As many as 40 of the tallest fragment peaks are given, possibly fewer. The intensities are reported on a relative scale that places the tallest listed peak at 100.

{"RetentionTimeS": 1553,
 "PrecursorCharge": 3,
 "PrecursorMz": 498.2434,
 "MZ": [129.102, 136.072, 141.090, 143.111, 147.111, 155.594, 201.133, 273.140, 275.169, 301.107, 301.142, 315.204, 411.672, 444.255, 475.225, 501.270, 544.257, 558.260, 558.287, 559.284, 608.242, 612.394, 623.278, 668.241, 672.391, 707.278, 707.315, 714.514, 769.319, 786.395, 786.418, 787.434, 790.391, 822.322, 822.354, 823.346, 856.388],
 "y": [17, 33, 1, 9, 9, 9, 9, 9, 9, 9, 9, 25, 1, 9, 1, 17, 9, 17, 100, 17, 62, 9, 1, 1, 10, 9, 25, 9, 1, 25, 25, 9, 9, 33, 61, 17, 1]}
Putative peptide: HYSGYVDIGGEPAK 0.99
Elemental formula: C67H97N17O22; Explained intensity: 64%; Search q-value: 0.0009
What each peak is: {"y6": 558.29, "b5": 608.24, "b7": 822.35, "y3": 315.20, "b6": 707.32, "y8": 786.40, "y1-H2O": 129.10, "y5": 501.27, "y6 isotope": 559.28, "b7 isotope": 823.35, "y1": 147.11, "a2": 273.14, "y4": 444.26, "y11-H2O^2+": 544.26, "b7^2+": 411.67}

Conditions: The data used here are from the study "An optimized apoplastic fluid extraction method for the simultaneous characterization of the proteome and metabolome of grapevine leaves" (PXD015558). Taxonomy: Vitis vinifera. Experimental condition: material: leaf apoplastic fluid; extract: apoplastic proteins, methanol/ammonium acetate precipitated, in-gel trypsin digest. Cleavage enzyme: trypsin. Run on TripleTOF 6600.